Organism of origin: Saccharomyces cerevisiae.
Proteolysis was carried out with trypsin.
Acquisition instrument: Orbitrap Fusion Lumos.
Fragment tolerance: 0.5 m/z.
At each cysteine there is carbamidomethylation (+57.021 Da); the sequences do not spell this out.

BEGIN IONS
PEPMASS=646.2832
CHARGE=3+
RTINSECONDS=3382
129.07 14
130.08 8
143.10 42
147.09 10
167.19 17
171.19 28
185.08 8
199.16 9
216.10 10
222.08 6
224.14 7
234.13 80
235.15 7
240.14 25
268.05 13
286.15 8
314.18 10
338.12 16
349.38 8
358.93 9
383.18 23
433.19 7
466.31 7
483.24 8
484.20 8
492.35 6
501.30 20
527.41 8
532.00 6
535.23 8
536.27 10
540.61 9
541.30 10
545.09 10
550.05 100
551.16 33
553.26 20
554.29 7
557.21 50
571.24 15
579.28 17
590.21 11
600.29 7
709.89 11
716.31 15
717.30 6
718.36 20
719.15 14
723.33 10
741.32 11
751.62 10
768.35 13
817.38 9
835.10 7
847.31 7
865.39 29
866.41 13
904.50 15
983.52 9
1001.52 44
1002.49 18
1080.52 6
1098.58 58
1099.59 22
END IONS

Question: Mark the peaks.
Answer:
143.10 → a2
147.09 → y1
171.19 → b2
234.13 → y2
240.14 → b3-H3PO4
338.12 → b3
349.38 → y3
358.93 → y6^2
492.35 → y9-H2O^2
501.30 → y9^2
536.27 → b5
550.05 → y10^2
553.26 → b6-H3PO4
554.29 → b6-H3PO4 iso1
557.21 → y16-H3PO4^3
579.28 → y5
600.29 → y11^2
716.31 → y6
717.30 → y6 iso1
741.32 → b8-H3PO4
817.38 → y7
835.10 → y16-H3PO4^2
847.31 → b17-H3PO4^2
904.50 → y8
983.52 → y9-H2O
1001.52 → y9
1002.49 → y9 iso1
1080.52 → y10-H2O
1098.58 → y10
1099.59 → y10 iso1

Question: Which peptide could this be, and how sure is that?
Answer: AVS(ph)PTDSTPPSTHTEDSK
Reliability: probable, 95%

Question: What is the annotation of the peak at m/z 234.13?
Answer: m/z 234.13 is labelled y2, which refers to the last 2 residues (SK), charge 1+.

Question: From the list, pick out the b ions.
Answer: b2, b3 and b5.

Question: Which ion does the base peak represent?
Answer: m/z 550.05 is due to y10^2, that is, the last 10 residues (PPSTHTEDSK), charge 2+.